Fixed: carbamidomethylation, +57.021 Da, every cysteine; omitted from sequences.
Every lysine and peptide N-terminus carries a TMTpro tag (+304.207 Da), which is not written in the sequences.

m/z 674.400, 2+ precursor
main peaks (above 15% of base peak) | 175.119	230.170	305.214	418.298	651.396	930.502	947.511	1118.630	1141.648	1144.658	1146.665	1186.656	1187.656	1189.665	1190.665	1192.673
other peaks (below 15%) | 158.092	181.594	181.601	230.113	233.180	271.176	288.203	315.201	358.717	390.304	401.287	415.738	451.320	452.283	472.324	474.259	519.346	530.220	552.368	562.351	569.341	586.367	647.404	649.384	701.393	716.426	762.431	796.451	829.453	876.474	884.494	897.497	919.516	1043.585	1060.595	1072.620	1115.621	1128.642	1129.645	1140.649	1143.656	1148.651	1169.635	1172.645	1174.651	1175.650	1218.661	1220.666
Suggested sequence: ITQS(fo)NAILR
Confidence: good
Theoretical neutral mass: 1346.7843 Da
Share of listed intensity explained: 30%
Bond coverage: 8 of 8
Precursor neutral mass: 1346.785 Da
Ions assigned: 158.092 [y(1)-NH3], 175.119 [y(1)], 271.176 [y(2)-NH3], 288.203 [y(2)], 305.214 [tag ion], 390.304 [a(1)], 401.287 [y(3)], 418.298 [b(1)], 472.324 [y(4)], 519.346 [b(2)], 569.341 [y(5)-NH3], 586.367 [y(5)], 647.404 [b(3)], 701.393 [y(6)], 762.431 [b(4)], 829.453 [y(7)], 876.474 [b(5)], 919.516 [a(6)], 930.502 [y(8)], 947.511 [b(6)], 1060.595 [b(7)]

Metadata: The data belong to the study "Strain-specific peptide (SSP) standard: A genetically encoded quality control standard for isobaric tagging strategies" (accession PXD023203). The sample under study is from Mus musculus. Digestion enzyme: trypsin. Instrument: Orbitrap Eclipse; fragmentation: HCD.